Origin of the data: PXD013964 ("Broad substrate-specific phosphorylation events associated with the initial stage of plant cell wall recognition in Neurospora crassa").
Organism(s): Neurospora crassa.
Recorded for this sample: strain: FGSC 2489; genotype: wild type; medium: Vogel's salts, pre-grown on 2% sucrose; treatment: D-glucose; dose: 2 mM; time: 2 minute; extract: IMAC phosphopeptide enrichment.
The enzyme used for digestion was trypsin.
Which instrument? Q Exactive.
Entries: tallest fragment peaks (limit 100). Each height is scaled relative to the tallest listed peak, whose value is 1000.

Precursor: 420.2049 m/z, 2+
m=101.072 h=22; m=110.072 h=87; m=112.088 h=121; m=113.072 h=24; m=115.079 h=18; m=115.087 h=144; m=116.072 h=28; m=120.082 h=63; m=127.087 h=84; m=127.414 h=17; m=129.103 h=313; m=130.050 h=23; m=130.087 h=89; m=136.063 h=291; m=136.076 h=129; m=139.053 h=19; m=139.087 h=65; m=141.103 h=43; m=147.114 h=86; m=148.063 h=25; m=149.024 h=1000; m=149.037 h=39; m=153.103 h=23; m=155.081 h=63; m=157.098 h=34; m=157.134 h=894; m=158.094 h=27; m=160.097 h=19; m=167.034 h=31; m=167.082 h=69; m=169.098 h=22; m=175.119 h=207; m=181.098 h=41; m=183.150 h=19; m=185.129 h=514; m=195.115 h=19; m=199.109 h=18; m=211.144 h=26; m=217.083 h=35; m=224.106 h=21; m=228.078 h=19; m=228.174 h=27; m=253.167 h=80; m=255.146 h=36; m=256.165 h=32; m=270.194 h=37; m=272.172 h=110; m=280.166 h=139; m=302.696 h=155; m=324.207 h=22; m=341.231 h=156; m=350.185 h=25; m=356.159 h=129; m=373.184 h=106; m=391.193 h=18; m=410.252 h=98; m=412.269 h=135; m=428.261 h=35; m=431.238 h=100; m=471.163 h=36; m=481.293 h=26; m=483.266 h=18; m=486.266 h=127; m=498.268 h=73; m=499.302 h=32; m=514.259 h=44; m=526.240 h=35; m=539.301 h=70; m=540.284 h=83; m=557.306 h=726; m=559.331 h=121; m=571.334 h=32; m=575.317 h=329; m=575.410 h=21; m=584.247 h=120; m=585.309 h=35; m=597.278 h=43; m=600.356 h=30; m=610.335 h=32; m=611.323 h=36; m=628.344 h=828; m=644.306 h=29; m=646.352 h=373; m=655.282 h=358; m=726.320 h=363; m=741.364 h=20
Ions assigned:
148.063 → y1 +E
471.163 → y3 +RS[+79.9663]
584.247 → y4 +L
655.282 → y5 +A
726.320 → y6 +A
185.129 → b2 +IA
256.165 → b3 +A
130.050 → y1-H2O
217.083 → y2-H3PO4
373.184 → y3-H3PO4
486.266 → y4-H3PO4
557.306 → y5-H3PO4
628.344 → y6-H3PO4
157.134 → a2
228.174 → a3
270.194 → int(LR)
341.231 → int(ALR)
412.269 → int(AALR)
112.088 → imm R-NH3
Leading candidate: IAALRS[+79.9663]E - high, 99%
Mods: phosphorylation on S6; Molecular formula: C32H59N10O14P; Calculated monoisotopic mass: 838.3950 Da; Precursor mass error: +0.3 ppm; Bond coverage: 5 of 6; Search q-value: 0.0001; Taxon: Neurospora crassa; Residues whose order the peaks leave open: R5-S6